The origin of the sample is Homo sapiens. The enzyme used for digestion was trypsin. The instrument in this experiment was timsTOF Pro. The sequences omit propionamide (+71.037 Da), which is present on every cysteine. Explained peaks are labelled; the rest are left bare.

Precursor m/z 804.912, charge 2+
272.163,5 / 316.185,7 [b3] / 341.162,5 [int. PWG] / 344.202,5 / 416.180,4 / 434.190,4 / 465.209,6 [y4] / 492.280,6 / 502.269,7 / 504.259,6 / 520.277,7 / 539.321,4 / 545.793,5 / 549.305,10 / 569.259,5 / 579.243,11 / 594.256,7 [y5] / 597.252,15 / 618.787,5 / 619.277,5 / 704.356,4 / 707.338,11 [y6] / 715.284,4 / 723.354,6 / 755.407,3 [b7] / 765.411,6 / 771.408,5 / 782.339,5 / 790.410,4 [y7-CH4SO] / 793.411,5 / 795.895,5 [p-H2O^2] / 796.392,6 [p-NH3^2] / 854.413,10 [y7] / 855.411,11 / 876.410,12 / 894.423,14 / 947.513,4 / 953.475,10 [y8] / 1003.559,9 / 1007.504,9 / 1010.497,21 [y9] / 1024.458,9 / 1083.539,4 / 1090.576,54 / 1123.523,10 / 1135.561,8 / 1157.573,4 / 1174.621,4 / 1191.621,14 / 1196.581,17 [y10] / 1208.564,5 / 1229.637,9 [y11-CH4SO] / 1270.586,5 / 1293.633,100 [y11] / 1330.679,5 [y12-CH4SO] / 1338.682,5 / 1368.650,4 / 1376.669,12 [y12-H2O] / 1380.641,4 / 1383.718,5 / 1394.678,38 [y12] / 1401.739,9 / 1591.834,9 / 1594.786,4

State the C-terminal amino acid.
It is lysine (K).

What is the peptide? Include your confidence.
TLTPWGVFLENM(ox)GK
Confidence: firm

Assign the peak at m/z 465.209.
m/z 465.209 represents y4, namely the last 4 residues (NMGK), charge 1+.

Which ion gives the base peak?
The signal at m/z 1293.633 is annotated y11: the last 11 residues (PWGVFLENMGK), charge 1+.

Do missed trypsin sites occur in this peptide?
The peptide contains none.

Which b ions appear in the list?
b3 and b7.